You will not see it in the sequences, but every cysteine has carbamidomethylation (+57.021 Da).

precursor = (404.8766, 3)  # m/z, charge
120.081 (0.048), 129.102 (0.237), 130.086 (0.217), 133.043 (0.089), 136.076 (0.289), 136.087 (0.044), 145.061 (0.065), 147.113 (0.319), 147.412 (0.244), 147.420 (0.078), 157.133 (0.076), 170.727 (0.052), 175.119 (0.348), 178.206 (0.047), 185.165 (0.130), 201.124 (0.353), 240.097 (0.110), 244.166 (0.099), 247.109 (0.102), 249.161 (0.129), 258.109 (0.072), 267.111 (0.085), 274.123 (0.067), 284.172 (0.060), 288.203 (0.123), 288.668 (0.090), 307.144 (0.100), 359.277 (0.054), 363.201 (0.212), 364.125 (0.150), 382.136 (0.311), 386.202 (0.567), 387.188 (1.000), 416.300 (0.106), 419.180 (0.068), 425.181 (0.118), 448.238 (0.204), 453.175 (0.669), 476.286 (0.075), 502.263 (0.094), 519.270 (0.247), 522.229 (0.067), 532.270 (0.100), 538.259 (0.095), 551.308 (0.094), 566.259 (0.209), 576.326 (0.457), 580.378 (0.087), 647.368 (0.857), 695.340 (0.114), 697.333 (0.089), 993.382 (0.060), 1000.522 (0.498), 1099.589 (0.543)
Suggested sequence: HEDALACLRK (confidence 99%)
Precursor error: -0.1 ppm | Matched intensity: 36% | Bonds covered: 7 of 9 | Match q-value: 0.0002 | Precursor neutral mass: 1211.608 Da | Order not shown by the fragments: H1-E2, L8-R9
Ions assigned:
m/z 647.368: y5
m/z 453.175: b4
m/z 576.326: y4
m/z 147.113: y1
m/z 382.136: b3
m/z 129.102: y1-18
m/z 130.086: y1-17
m/z 566.259: b5
m/z 364.125: b3-18
m/z 425.181: a4
m/z 416.300: y3
m/z 288.668: y4^2
m/z 133.043: immonium C(cam)
m/z 267.111: b2

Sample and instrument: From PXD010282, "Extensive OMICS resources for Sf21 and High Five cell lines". The study covers Spodoptera frugiperda and Trichoplusia ni. The sample: strain: High Five; material: cells; extract: tryptic peptides, high pH reversed-phase prefractionated; method: MaxQuant Andromeda peak list, HCD FTMS. Proteins were digested with trypsin. Where isotope peaks gave a fragment's charge, it was converted to its singly charged m/z.